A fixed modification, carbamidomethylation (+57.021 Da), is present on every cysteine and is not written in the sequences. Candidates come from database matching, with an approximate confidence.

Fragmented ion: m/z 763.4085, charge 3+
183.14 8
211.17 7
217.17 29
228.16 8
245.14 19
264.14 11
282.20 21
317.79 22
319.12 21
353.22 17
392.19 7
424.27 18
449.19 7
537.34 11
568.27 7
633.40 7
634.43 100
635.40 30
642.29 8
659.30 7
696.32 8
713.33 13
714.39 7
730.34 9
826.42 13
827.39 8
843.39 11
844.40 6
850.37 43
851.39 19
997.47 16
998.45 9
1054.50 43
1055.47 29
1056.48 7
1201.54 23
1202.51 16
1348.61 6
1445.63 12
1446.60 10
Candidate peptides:
#1 NGFLNLALPFFGFSEPLAAPR[Label:13C(6)15N(4)] (confident, 99%)
PTMs: a heavy SILAC label on R21 | Precursor mass error: +0.3 ppm | Intensity explained: 82% | Cleavages seen: 14 of 20 | From protein: Ubiquitin-like modifier-activating enzyme 1 (UBA1, P22314) | Species: Homo sapiens | Stretches of unproven order: N1-F3, L4-L6, S14-E15, P20-R21
Annotated peaks: 282.20 = y2; 353.22 = y3; 424.27 = y4; 537.34 = y5; 634.43 = y6; 317.79 = y6^2; 850.37 = y8; 997.47 = y9; 1054.50 = y10; 1201.54 = y11; 1348.61 = y12; 1445.63 = y13; 319.12 = b3; 659.30 = b6; 730.34 = b7; 843.39 = b8; 264.14 = y2-18; 642.29 = b6-17; 713.33 = b7-17; 826.42 = b8-17; 635.40 = y6 isotope; 827.39 = b8-17 isotope; 844.40 = b8 isotope; 851.39 = y8 isotope; 998.45 = y9 isotope; 1055.47 = y10 isotope; 1202.51 = y11 isotope; 1446.60 = y13 isotope

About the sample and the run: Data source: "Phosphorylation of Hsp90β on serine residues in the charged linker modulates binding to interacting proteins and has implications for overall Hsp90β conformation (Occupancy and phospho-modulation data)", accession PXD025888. Sample from Homo sapiens. Acquisition was done on Orbitrap Fusion. Low-resolution MS/MS; allow 0.5 m/z on fragment masses.